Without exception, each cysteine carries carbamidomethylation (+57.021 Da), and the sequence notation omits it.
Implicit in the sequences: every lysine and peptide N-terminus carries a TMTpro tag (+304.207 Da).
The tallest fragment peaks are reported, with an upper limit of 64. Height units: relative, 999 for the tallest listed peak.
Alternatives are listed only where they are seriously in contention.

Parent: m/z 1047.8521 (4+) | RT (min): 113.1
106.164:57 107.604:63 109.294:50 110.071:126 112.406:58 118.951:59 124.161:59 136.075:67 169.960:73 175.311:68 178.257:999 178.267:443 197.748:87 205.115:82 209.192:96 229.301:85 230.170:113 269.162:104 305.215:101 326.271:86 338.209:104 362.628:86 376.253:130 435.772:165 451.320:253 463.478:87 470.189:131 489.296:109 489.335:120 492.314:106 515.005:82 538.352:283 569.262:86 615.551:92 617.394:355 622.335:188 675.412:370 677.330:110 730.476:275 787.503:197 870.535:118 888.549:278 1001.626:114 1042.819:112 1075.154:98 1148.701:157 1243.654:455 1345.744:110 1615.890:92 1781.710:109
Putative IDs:
#1 ALQLGTLFSPAEALKVGVVDEVVPEDQVHSK, 0.90
Mods: only the fixed ones
Formula: C171[13C]21H314N40[15N]6O56
Monoisotopic mass: 4187.3663 Da
Matched intensity: 49%
From protein: Enoyl-CoA delta isomerase 1, mitochondrial (Eci1, P42125)
Species: Mus musculus
Stretches of unproven order: S9-K15, V16-V23, P24-V28
Fragment ions: H immonium 110.071, cleaved tag 305.215, y3++ 338.209, b1 376.253, y1 451.320, int. PEDQ 470.189, b2 489.335, y2 538.352, b3 617.394, y8++ 622.335, y3 675.412, b4 730.476, b5 787.503, b6-H2O 870.535, b6 888.549, b7 1001.626, b15++ 1075.154, b8 1148.701, y8 1243.654

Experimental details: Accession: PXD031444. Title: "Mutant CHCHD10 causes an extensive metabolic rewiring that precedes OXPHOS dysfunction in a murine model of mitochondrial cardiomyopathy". The sample was sourced from Mus musculus. Sample details: material: heart. Digestion protease: trypsin. Note that the data were acquired on Orbitrap Fusion Lumos with HCD fragmentation.